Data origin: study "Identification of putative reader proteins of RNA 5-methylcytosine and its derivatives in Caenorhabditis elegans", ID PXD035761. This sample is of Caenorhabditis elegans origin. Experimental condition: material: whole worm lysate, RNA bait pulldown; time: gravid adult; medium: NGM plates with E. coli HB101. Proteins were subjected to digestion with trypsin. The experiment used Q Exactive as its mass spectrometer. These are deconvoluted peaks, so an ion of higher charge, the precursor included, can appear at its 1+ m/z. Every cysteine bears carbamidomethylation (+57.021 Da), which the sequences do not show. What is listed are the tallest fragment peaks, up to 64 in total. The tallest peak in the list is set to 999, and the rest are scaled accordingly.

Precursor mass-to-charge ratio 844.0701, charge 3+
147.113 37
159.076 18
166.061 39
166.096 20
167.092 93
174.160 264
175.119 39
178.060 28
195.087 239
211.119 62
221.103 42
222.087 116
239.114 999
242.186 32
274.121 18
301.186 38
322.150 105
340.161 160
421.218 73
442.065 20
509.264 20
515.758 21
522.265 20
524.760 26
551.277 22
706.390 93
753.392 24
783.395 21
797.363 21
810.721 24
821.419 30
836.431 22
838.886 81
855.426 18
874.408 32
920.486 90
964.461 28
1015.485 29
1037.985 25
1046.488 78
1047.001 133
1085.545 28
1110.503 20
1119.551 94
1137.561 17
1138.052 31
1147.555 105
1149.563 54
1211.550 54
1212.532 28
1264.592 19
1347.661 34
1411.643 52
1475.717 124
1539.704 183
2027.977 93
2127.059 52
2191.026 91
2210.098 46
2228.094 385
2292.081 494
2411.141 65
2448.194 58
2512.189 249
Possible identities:
1. THTVTSGVAHGAFDNDVDALM[Oxidation]SLR - confident, 99%
PTMs: oxidation on M21
Elemental formula: C106H168N32O38S
Calculated mass: 2529.1918 Da
Intensity explained: 71%
Precursor neutral mass: 2529.188 Da
Stretches of unproven order: T1-H2, T5-V8, N15-D16, A19-L20, M21-L23
Identified fragments: 175.119 is y1, 522.265 is y4, 706.390 is y6, 821.419 is y7, 920.486 is y8, 1149.563 is y10, 1264.592 is y11, 1411.643 is y12, 1539.704 is y14, 838.886 is y15 2+, 874.408 is y16 2+, 1046.488 is y20 2+, 2191.026 is y21, 2292.081 is y22, 239.114 is b2, 340.161 is b3, 783.395 is b8, 524.760 is b11 2+, 1119.551 is b12, 1475.717 is y14-CH4SO, 2027.977 is y20-CH4SO, 1037.985 is y20-NH3 2+, 2228.094 is y22-CH4SO, 2411.141 is y23-H2O, 221.103 is b2-H2O, 322.150 is b3-H2O, 421.218 is b4-H2O, 836.431 is b9-H2O, 515.758 is b11-H2O 2+, 551.277 is b12-H2O 2+, 211.119 is a2, 167.092 is internal-HG-CO, 195.087 is internal-HG